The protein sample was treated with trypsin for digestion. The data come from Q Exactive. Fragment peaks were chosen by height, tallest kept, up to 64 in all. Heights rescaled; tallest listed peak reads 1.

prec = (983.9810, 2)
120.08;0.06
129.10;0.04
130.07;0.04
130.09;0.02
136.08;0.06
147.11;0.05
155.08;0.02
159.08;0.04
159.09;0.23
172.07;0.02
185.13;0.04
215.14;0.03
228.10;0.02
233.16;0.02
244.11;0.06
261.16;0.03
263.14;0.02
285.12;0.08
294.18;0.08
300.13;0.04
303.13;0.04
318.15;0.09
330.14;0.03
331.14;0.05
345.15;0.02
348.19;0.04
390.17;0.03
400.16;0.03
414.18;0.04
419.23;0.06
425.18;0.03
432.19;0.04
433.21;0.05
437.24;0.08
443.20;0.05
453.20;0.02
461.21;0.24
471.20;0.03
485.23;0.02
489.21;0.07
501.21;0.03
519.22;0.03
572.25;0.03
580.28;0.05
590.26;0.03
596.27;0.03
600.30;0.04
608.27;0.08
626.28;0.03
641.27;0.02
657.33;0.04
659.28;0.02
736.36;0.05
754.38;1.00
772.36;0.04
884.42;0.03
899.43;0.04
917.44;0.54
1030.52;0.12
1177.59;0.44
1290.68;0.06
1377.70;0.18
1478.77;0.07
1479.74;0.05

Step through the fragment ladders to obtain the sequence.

A precursor at m/z 983.9810 with charge 2+ means a neutral mass of 1965.947 Da.

y-ion ladder, read starting at the C-terminus, from H2O plus a proton (19.018):
y1 147.11: +128.09 = K
y2 294.18: +147.07 = F
y3 437.24: +143.06 = E(+14.02)
y4 600.30: +163.06 = Y
y5 657.33: +57.03 = G
y6 754.38: +97.05 = P
y7 917.44: +163.06 = Y
y8 1030.52: +113.08 = L/I
y9 1177.59: +147.07 = F
y10 1290.68: +113.09 = L/I
y11 1377.70: +87.02 = S
y12 1478.77: +101.07 = T
Remainder from the last y ion to MH+: 488.18 = a gap, not read here

b-ion ladder, read starting at the N-terminus, from a single proton (1.007):
b2 159.08: +158.07 = tentatively A + S, or G + T, order unknown
b4 303.13: +144.05 = tentatively G + S, order unknown
b5 489.21: +186.08 = W
b6 590.26: +101.05 = T

Together the steps give <158.07><144.05>WTSLFLYPGYE[Methyl]FK, with each open stretch written as its mass. L is written for L/I.

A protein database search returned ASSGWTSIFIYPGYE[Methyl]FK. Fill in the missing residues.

158.07 Da is AS, whose residues add up to 158.069.
144.05 Da is SG, whose residues add up to 144.053.
Its calculated mass is 1965.951 Da, and the precursor gives 1965.947.

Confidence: 90%
Peak labels:
m/z 120.08: Imm-F
m/z 129.10: y1-H2O
m/z 130.09: y1-NH3
m/z 136.08: Imm-Y
m/z 147.11: y1
m/z 155.08: int. PG
m/z 159.08: b2
m/z 159.09: Imm-W
m/z 228.10: b3-H2O
m/z 233.16: int. IF-CO
m/z 244.11: int. GW
m/z 261.16: int. IF
m/z 285.12: b4-H2O
m/z 294.18: y2
m/z 303.13: b4
m/z 318.15: int. YPG
m/z 331.14: int. SGW
m/z 345.15: int. GWT
m/z 348.19: int. SIF
m/z 419.23: y3-H2O
m/z 432.19: int. SGWT
m/z 437.24: y3
m/z 471.20: b5-H2O
m/z 489.21: b5
m/z 572.25: b6-H2O
m/z 590.26: b6
m/z 600.30: y4
m/z 608.27: int. PGYE[Methyl]F
m/z 657.33: y5
m/z 659.28: b7-H2O
m/z 736.36: y6-H2O
m/z 754.38: y6
m/z 772.36: b8-H2O
m/z 899.43: y7-H2O
m/z 917.44: y7
m/z 1030.52: y8
m/z 1177.59: y9
m/z 1290.68: y10
m/z 1377.70: y11
m/z 1478.77: y12